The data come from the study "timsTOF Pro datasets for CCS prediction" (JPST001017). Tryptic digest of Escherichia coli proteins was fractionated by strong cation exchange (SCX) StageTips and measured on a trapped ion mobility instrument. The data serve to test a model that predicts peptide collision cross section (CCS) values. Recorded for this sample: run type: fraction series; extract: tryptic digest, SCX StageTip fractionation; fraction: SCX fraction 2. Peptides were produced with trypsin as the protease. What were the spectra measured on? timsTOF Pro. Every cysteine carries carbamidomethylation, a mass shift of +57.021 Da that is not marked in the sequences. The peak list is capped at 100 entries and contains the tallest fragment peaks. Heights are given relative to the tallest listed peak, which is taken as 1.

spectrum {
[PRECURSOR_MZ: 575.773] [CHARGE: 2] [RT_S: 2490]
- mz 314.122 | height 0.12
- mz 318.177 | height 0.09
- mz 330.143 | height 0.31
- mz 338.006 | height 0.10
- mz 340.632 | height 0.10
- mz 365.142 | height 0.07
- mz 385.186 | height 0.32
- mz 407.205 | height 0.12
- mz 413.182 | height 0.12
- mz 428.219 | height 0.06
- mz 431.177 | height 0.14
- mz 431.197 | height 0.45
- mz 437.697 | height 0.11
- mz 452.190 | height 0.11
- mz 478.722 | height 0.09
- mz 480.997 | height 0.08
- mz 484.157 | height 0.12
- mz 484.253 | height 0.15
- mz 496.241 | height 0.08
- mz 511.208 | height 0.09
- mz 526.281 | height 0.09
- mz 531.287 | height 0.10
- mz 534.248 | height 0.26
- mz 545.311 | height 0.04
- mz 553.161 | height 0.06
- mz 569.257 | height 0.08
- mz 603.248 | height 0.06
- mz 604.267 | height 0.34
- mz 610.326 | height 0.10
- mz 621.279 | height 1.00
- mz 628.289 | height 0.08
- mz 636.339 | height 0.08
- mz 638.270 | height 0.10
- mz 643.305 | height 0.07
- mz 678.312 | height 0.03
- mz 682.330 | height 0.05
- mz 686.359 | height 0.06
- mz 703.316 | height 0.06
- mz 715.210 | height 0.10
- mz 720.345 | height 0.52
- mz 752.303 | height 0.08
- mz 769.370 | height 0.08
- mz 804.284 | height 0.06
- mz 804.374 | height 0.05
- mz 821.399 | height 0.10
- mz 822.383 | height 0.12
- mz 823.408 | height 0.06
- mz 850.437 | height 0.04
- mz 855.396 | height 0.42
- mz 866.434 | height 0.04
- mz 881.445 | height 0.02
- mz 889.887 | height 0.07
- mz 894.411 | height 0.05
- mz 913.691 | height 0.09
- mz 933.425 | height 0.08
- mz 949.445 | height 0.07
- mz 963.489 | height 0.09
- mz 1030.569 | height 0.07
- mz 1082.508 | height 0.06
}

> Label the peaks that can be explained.
318.177 y_3 +NKG
534.248 y_5 +ES
621.279 y_6 +S
720.345 y_7 +V
821.399 y_8 +T
330.143 b_3 +(pyro)-QAF
431.197 b_4 +T
604.267 y_6-NH3
703.316 y_7-NH3
804.374 y_8-NH3
413.182 b_4-H2O

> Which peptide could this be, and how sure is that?
(pyro)-QAFTVSESNKG, 0.99

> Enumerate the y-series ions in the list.
y3, y5, y6, y7 and y8.